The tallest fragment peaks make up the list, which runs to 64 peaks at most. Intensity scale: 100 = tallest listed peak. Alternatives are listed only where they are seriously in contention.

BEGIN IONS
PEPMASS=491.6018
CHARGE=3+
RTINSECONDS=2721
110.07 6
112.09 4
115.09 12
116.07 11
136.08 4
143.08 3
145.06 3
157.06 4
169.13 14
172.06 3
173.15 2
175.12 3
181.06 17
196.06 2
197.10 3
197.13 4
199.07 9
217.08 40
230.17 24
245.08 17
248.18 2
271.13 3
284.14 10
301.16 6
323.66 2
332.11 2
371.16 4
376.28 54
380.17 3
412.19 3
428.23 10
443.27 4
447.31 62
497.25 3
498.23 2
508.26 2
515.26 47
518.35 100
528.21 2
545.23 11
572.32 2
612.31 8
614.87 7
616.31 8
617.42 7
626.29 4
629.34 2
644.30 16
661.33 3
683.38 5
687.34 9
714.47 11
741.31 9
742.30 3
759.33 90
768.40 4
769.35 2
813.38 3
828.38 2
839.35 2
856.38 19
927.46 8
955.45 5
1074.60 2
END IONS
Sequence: DESGRVDPVAAK[TMT6plex], firm
PTMs: a TMT 6/10/11-plex tag on K12; Matched intensity: 76%; Cleavages seen: 9 of 11; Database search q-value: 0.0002; Source protein: Annexin B11 (AnxB11, Q9VXG4); Protein positions: 351-362; Species: Drosophila melanogaster; Precursor neutral mass: 1471.784 Da; Order not fixed by the main ion series: D1-E2, G4-R5
Peak annotations: 112.09 Imm-R-NH3, 115.09 int. AA-CO, 143.08 int. AA, 145.06 int. SG, 169.13 int. PV-CO, 197.13 int. PV, 217.08 a2, 230.17 intact tag, 245.08 b2, 301.16 int. SGR, 332.11 b3, 371.16 b7-H2O++, 376.28 y1, 380.17 b7++, 428.23 int. GRVD, 447.31 y2, 518.35 y3, 528.21 b5-NH3, 545.23 b5, 614.87 y10++, 616.31 a6, 617.42 y4, 626.29 b6-H2O, 644.30 b6, 714.47 y5, 741.31 b7-H2O, 742.30 b7-NH3, 759.33 b7, 828.38 a8, 839.35 b8-NH3, 856.38 b8, 927.46 a9, 955.45 b9

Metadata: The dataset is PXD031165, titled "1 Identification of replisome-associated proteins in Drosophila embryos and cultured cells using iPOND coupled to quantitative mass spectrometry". The sample analysed here came from Drosophila melanogaster. iPOND (isolation of proteins on nascent DNA) coupled to TMT quantitative proteomics was used to identify replication fork-associated proteins in post-MZT Drosophila embryos and cultured S2 cells. EdU pulse-labelled samples were compared with thymidine chase controls across biological replicates multiplexed in one TMT experiment per system. Recorded for this sample: extract: iPOND streptavidin pull-down of EdU-labelled nascent chromatin; multiplexed conditions: EdU pulse and thymidine chase replicates. Enzyme: trypsin. Acquired with HCD fragmentation.